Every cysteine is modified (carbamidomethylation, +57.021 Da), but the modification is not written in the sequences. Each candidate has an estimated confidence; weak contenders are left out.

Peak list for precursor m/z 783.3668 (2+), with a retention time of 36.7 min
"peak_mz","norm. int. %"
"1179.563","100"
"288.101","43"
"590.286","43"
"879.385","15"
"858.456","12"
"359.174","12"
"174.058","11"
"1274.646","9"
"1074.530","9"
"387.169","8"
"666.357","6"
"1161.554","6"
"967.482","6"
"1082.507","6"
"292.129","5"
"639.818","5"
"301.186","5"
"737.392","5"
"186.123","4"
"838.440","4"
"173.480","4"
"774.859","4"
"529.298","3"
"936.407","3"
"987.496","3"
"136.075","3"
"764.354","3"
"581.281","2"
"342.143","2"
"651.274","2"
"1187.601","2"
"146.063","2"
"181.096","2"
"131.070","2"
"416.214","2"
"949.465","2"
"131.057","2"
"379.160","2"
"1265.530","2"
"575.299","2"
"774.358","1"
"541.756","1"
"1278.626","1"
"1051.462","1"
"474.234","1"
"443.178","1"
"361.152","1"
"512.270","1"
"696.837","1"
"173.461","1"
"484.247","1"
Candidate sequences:
- [Acetyl]-MNVPDETAHLDGPK [99%]
Modified residues: acetylation on the N-terminus; Chemical formula: C66H104N18O24S; Monoisotopic mass: 1564.7192 Da; Share of listed intensity explained: 76%; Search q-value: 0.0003; Source protein: Uncharacterized protein (SJAG_03269, B6K3S8); Residues: 1-14; Species: Schizosaccharomyces japonicus; Measured neutral mass: 1564.719 Da; Residues the ladder does not order: G12-K14
Ion assignments: 301.186 y3, 416.214 y4, 529.298 y5, 666.357 y6, 737.392 y7, 838.440 y8, 967.482 y9, 484.247 y9++, 1082.507 y10, 541.756 y10++, 1179.563 y11, 590.286 y11++, 1278.626 y12, 639.818 y12++, 696.837 y13++, 174.058 b1, 288.101 b2, 387.169 b3, 1265.530 b11, 512.270 y5-NH3, 949.465 y9-H2O, 1161.554 y11-H2O, 581.281 y11-H2O++, 146.063 a1, 359.174 a3, 774.358 parent-H2O++, 774.859 parent-NH3++, 443.178 PDET internal, 651.274 PDETAH internal
Probable co-eluting peptide: YQSLSEPSVLDAEK (2+), giving 292.129 b2, 379.160 b3, 575.299 y5, 858.456 y8, 987.496 y9, 1074.530 y10, 1274.646 y12

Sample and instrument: The sample was sourced from Schizosaccharomyces japonicus. Cells lysed in RIPA buffer; biotinylated proteins captured on streptavidin beads, trypsin-digested, desalted on SOLAµ plates; label-free nanoLC-MS/MS (Easy-nLC 1200, 60-min C18 gradient) on Orbitrap Fusion; MaxQuant search. Sample details: material: vegetative cells; genotype: Pab2-TurboID fusion; treatment: bait: Pab2-TurboID proximity labeling; extract: streptavidin enrichment of biotinylated proteins. Digestion was done with trypsin. Instrument: Orbitrap Fusion (fragmentation by HCD).